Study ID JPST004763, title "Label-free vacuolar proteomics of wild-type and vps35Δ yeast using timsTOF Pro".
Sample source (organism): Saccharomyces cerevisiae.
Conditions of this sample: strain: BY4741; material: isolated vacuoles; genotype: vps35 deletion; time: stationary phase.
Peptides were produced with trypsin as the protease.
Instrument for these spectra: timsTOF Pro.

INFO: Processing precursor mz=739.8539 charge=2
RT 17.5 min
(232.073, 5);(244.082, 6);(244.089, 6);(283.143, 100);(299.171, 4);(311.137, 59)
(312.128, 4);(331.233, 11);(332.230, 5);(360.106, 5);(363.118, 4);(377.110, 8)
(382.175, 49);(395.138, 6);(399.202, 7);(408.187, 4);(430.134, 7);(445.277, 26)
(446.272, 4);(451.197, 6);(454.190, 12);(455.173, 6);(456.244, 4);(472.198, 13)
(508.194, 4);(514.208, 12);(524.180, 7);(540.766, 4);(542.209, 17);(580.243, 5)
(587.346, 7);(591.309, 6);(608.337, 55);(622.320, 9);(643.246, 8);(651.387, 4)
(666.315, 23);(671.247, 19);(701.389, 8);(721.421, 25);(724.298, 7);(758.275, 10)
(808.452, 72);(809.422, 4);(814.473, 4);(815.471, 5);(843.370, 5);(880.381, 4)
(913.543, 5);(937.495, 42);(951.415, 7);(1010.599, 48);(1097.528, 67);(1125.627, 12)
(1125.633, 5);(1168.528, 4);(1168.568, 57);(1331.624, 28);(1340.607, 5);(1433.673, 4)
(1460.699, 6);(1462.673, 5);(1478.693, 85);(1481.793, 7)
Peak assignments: y3 +IAK at 331.233, y4 +N at 445.277, y5 +Y at 608.337, y6 +L at 721.421, y7 +S at 808.452, y8 +E at 937.495, y9 +C(+57.02) at 1097.528, y10 +A at 1168.568, y11 +Y at 1331.624, y11^2+ at 666.315, b2 +FY at 311.137, b3 +A at 382.175, b4 +C(+57.02) at 542.209, b5 +E at 671.247, b6 +S at 758.275, y5-NH3 at 591.309, a2 at 283.143, a4 at 514.208, precursor at 1478.693, int. AC(+57.02) at 232.073, int. NIA at 299.171, int. C(+57.02)ES at 377.110, int. YAC(+57.02) at 395.138, int. YAC(+57.02)E at 524.180
Sequence: FYAC(+57.02)ESLYNIAK
P(correct): 99%
Alternatives: none found
Molecular formula: C68H99N15O20S | Precursor error: +1.4 ppm | Intensity explained: 74% | Bond coverage: 9 of 11 | Protein match: Vacuole morphology and inheritance protein 14 (VAC14, Q06708) | Protein positions: 104-115 | Neutral mass: 1477.693 Da | Residues whose order the peaks leave open: I10-K12